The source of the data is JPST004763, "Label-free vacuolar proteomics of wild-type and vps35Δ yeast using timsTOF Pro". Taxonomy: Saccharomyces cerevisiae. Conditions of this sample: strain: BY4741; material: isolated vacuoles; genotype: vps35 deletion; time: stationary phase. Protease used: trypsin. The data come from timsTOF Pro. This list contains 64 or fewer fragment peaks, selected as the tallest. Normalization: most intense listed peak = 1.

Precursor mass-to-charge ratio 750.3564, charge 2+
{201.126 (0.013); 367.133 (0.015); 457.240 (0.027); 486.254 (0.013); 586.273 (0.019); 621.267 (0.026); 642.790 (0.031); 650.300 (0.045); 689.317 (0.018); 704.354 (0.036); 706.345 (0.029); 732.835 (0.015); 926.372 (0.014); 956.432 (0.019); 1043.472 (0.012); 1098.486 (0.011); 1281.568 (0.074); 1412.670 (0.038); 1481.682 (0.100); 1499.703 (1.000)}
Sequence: SLQQSDHNSQDLK (99%)
Modified residues: none
Formula: C60H98N20O25
Precursor error: -2.0 ppm
Bond coverage: 6 of 12
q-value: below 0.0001
Protein's organism: Saccharomyces cerevisiae
Measured neutral mass: 1498.698 Da
Order not fixed by the main ion series: D6-H7, N8-K13
Ions assigned: 704.35 y6, 956.43 y8 +DH, 1043.47 y9 +S, 586.27 y10 2+ +Q, 650.30 y11 2+ +Q, 1412.67 y12 +L, 201.13 b2 +SL, 457.24 b4 +QQ, 486.25 y4-NH3, 1281.57 y11-H2O, 1499.70 parent